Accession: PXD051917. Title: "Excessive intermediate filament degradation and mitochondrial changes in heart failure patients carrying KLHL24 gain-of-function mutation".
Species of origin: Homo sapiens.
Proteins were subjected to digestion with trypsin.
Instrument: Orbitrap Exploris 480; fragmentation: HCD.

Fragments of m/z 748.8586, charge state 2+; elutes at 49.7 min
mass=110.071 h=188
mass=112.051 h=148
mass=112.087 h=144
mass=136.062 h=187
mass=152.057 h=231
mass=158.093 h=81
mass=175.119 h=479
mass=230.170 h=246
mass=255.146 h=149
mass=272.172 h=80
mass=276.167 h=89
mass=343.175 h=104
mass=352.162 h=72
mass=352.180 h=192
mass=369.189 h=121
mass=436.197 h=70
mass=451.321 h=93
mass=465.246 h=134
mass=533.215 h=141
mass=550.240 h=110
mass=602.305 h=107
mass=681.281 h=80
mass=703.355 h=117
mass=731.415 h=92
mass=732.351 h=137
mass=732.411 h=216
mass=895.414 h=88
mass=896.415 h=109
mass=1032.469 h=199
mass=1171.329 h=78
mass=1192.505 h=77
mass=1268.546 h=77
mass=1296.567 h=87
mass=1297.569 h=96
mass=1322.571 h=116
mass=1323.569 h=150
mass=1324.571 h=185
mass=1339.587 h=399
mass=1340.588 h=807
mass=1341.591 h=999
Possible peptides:
#1 [+304.2071]-C[+57.0215]HTIMNC[+57.0215]TR, 99%
PTMs: a TMTpro tag on the N-terminus, carbamidomethylation on C1 and carbamidomethylation on C7
Calculated monoisotopic mass: 1495.7019 Da
Share of listed intensity explained: 28%
Bond coverage: 8 of 8
Protein: Succinate dehydrogenase [ubiquinone] iron-sulfur subunit, mitochondrial (SDHB, P21912)
Protein positions: 243-251
Taxon: Homo sapiens
Precursor neutral mass: 1495.703 Da
Order not shown by the fragments: none
Fragment matches:
* 110.071 = imm(H)
* 112.087 = imm(R-NH3)
* 158.093 = y1-NH3
* 175.119 = y1
* 276.167 = y2
* 436.197 = y3
* 465.246 = b1
* 533.215 = y4-NH3
* 550.240 = y4
* 602.305 = b2
* 681.281 = y5
* 703.355 = b3
* 895.414 = y7
* 1032.469 = y8